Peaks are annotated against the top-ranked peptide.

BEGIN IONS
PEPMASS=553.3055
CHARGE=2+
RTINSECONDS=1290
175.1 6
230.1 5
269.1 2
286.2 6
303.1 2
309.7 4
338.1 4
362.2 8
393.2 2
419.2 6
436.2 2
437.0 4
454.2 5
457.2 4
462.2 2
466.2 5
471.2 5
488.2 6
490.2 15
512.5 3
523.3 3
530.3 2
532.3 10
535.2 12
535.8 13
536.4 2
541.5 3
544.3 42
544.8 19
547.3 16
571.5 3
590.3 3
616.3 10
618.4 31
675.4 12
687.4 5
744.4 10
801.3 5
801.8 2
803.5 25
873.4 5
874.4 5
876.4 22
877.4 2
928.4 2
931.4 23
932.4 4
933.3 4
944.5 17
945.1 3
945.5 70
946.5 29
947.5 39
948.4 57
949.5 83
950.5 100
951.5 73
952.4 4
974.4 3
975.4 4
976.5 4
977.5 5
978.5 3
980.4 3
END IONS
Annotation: 175.1 = y1, 286.2 = y2-NH3, 303.1 = y2, 362.2 = b1, 419.2 = b2, 462.2 = a3, 471.2 = y4-NH3, 488.2 = y4, 490.2 = b3, 544.3 = p-H2O²⁺, 547.3 = b4, 590.3 = a5, 616.3 = y6, 618.4 = b5, 675.4 = b6, 687.4 = y7, 744.4 = y8, 803.5 = b7, 931.4 = b8, 932.4 = b8 13C
Matches:
#1 (tmtpro)-GGAGAGQQR, probability 0.99
Modified residues: a TMTpro tag on the N-terminus
Elemental formula: C38[13C]7H77N15[15N]2O15
Matched intensity: 26%
Cleavages seen: 8 of 8
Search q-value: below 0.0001
From protein: Catalase-peroxidase (katG, A0ABY3WQJ1)

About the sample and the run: The sample analysed here came from Streptomyces formicae. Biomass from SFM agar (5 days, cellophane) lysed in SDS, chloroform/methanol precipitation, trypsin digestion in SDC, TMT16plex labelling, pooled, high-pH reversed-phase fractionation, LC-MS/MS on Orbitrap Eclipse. Sample conditions: material: whole-cell biomass; medium: SFM agar; time: 5 days growth. Protease used: trypsin. The measurements used Orbitrap Eclipse as the mass spectrometer and CID for fragmentation. Low-resolution MS/MS; allow 0.5 m/z on fragment masses.